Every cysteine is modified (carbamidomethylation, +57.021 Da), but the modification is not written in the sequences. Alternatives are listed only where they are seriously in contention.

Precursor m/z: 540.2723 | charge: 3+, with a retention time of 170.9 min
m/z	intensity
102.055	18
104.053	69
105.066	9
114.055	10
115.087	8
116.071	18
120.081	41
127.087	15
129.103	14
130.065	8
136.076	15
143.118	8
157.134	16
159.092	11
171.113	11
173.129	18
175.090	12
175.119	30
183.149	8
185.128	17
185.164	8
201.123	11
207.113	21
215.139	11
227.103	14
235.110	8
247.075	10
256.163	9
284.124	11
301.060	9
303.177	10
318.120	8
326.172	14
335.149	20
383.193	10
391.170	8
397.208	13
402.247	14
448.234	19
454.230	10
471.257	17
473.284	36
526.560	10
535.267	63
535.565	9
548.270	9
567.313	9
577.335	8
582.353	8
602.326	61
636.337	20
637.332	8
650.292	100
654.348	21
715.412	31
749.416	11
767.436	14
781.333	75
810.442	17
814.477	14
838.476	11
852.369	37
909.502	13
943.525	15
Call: LGPEVASLAMDSLCR (confident, 99%)
Mods: only the fixed ones
Chemical formula: C67H115N19O23S2
Theoretical neutral mass: 1617.7855 Da
Error: +5.9 ppm
Matched intensity: 57%
Backbone bonds with an ion: 11 of 14
Protein: Protoporphyrinogen oxidase (PPOX, P50336)
Position in protein: 154-168
Organism: Homo sapiens
Order taken from the database: L1-G2, P3-E4, V5-A6
Matched peaks:
imm(E) 102.055
imm(M) 104.053
a2 143.118
int(LA-CO) 157.134
b2 171.113
int(SL-CO) 173.129
y1 175.119
int(LA) 185.128
int(SL) 201.123
int(PE) 227.103
int(MD) 247.075
int(GPE) 284.124
y2-NH3 318.120
int(PEV) 326.172
y2 335.149
int(GPEV) 383.193
y6(2+) 391.170
b4 397.208
y3 448.234
y4 535.267
b6 567.313
b7-H2O 636.337
y5 650.292
b7 654.348
b8-H2O 749.416
b8 767.436
y6 781.333
b9 838.476
y7 852.369

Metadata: Sample origin: Homo sapiens. The digestion used trypsin. Fragment ions were generated by HCD.